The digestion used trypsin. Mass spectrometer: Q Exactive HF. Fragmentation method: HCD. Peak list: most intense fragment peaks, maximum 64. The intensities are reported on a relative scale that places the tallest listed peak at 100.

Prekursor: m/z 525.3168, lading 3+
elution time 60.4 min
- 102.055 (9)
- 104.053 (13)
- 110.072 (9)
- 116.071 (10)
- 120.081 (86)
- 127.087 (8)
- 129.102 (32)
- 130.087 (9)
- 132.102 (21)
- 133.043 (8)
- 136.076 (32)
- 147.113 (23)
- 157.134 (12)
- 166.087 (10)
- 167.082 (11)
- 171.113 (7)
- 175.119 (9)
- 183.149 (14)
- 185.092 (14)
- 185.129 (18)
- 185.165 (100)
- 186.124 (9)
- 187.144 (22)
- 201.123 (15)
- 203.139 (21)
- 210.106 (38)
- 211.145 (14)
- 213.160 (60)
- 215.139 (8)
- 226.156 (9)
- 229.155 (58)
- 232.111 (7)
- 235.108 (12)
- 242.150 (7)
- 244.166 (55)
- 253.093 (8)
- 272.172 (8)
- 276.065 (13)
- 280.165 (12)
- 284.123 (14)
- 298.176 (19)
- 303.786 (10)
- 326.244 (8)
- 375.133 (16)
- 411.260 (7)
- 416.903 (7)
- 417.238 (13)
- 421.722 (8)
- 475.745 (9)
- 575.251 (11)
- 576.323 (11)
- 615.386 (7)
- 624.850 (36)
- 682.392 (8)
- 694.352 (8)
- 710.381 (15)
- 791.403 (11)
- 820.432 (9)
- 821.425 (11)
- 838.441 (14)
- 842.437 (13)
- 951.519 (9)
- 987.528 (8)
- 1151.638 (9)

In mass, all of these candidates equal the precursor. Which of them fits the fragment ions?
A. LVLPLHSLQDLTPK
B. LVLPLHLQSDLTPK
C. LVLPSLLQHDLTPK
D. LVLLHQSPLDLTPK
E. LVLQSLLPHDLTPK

Answer: C
Matched b and y ions stand at 7 for A, 7 for B, 10 for C, 5 for D and 6 for E.

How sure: 0.99
Peak annotations: y1 (147.113) | y2 (244.166) | y6 (710.381) | y7 (838.441) | y8 (951.519) | y10 (1151.638) | y10^2 (576.323) | y11^2 (624.850) | y11^3 (416.903) | b2 (213.160) | b3 (326.244) | y1-H2O (129.102) | y1-NH3 (130.087) | y2-H2O (226.156) | y7-H2O (820.432) | y7-NH3 (821.425) | a2 (185.165) | int LPS-H2O (280.165) | int LPS (298.176) | int LPSL (411.260) | immonium H (110.072)